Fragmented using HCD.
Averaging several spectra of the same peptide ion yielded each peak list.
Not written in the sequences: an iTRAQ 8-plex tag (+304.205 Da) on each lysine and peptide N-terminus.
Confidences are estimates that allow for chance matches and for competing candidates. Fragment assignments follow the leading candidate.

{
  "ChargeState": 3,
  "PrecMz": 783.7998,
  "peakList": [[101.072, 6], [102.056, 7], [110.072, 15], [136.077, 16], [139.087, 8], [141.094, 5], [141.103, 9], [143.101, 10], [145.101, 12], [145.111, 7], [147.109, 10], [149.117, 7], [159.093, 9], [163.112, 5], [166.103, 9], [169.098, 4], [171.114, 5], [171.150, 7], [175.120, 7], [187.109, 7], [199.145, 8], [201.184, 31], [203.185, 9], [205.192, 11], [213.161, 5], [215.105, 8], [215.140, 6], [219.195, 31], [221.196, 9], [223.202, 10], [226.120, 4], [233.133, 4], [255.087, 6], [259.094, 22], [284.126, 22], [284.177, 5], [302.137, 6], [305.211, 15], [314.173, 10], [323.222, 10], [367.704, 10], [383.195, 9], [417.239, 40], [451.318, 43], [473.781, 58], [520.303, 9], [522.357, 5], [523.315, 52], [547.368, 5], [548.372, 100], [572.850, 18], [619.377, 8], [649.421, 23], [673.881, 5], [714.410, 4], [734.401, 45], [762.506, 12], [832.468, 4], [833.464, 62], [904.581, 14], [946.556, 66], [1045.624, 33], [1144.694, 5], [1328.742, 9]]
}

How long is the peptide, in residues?
18 residues.

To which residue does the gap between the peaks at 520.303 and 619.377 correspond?
The interval measures 99.074 and matches valine (V), residue mass 99.068.

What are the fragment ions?
- y1+ +K, 451.318
- y2+ +P, 548.372
- y3+ +T, 649.421
- y4+ +L, 762.506
- y6+ +AA, 904.581
- b3+ +SGA, 520.303
- b4+ +V, 619.377
- b5+ +D, 734.401
- b6+ +V, 833.464
- b7+ +I, 946.556
- b8+ +V, 1045.624
- b9+ +V, 1144.694
- b11-H2O+, 1328.742
- int. SV-H2O, 169.098
- int. AV, 171.114
- int. VV-CO, 171.150
- int. SV, 187.109
- int. VV, 199.145
- int. VI, 213.161
- int. VD, 215.105
- int. LT, 215.140
- int. VDS-H2O, 284.126
- int. VDS, 302.137
- int. VDV, 314.173
- cleaved tag, 305.211

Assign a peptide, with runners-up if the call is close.
SGAVDVIVVDSVAALTPK 99%

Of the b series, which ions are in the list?
b3, b4, b5, b6, b7, b8 and b9.

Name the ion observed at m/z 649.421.
At m/z 649.421: y3+, corresponding to the last 3 residues (TPK), charge 1+.

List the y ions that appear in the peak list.
y1, y2, y3, y4 and y6.

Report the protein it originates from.
Protein RecA (recA, P0A7G6), residues 136 to 153.